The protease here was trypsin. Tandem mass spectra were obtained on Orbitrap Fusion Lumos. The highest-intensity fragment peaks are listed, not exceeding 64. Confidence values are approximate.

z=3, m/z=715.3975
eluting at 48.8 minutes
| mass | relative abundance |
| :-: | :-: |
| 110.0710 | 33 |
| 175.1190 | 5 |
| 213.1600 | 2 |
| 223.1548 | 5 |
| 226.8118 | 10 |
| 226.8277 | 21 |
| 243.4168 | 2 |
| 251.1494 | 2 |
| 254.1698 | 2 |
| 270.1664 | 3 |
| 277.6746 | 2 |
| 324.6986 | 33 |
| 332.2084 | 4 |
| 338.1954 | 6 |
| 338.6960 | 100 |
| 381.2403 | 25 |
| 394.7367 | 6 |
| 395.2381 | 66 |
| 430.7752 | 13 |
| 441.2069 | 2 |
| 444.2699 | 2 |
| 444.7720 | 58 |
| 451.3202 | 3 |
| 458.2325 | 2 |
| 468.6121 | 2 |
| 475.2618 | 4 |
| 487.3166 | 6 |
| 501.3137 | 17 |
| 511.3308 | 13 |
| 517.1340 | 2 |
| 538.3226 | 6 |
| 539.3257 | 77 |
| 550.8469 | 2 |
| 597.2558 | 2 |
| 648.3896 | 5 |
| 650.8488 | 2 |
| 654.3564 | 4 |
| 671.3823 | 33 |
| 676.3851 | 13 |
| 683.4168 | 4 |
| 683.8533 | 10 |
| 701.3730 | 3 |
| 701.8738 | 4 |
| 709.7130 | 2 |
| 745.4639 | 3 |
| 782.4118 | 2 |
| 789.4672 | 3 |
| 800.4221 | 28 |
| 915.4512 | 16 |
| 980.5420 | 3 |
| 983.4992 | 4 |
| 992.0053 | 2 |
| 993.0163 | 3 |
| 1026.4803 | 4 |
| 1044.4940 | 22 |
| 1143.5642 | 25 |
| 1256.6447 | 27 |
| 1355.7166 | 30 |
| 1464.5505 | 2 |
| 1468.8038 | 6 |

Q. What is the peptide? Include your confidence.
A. (+304.21)-PHHIVIVEDEPVTQAR (confidence 0.99)

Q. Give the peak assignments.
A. 110.0710 imm H, 175.1190 y1+, 213.1600 int IV, 223.1548 int HI-CO, 251.1494 int HI, 270.1664 b2++, 338.6960 b3++, 395.2381 b4++, 444.7720 b5++, 458.2325 y8++, 475.2618 y4+, 501.3137 b6++, 511.3308 a2+, 539.3257 b2+, 550.8469 b7++, 648.3896 a3+, 654.3564 y6-NH3+, 671.3823 y6+, 676.3851 b3+, 782.4118 y7-H2O+, 789.4672 b4+, 800.4221 y7+, 915.4512 y8+, 1026.4803 y9-H2O+, 1044.4940 y9+, 1143.5642 y10+, 1256.6447 y11+, 1355.7166 y12+, 1468.8038 y13+

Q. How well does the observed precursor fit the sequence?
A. The mass error is -0.2 ppm, as the calculated m/z is 715.3976.

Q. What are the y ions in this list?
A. y1, y4, y6, y7, y8, y9, y10, y11, y12 and y13.